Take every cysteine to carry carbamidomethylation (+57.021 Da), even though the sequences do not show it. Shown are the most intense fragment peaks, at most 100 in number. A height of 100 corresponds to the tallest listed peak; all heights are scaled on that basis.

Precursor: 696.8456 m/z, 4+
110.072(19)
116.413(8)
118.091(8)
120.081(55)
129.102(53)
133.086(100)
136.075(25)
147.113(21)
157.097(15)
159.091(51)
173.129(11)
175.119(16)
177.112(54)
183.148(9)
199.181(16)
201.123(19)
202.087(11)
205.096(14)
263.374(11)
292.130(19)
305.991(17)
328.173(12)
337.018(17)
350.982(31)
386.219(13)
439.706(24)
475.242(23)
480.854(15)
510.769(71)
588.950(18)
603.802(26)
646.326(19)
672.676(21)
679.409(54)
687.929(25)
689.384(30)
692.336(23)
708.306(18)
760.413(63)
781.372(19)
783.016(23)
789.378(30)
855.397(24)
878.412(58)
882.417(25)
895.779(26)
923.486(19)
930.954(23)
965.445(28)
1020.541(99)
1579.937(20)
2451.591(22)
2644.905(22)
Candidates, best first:
1. (+42.01)-GVEVTVGHEQEEGGKWPYAGTAEAIK (prob. 85%)
Modifications: acetylation on the N-terminus | Theoretical neutral mass: 2783.3402 Da | Error: +4.7 ppm | Source protein: Glutamine amidotransferase-like class 1 domain-containing protein 3, mitochondrial (GATD3, P0DPI2) | Protein's organism: Homo sapiens
Peak identities: 110.072 imm(H); 129.102 y1-H2O; 136.075 imm(Y); 147.113 y1; 159.091 imm(W); 292.130 int. YAG; 510.769 y10²⁺; 588.950 b16³⁺; 603.802 y11²⁺; 689.384 y7; 692.336 prec-H2O⁴⁺; 760.413 y8; 781.372 b15-NH3²⁺; 895.779 y25³⁺; 923.486 y9; 1020.541 y10

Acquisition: Sample source (organism): Homo sapiens. For digestion, trypsin was used. The fragments were produced by HCD.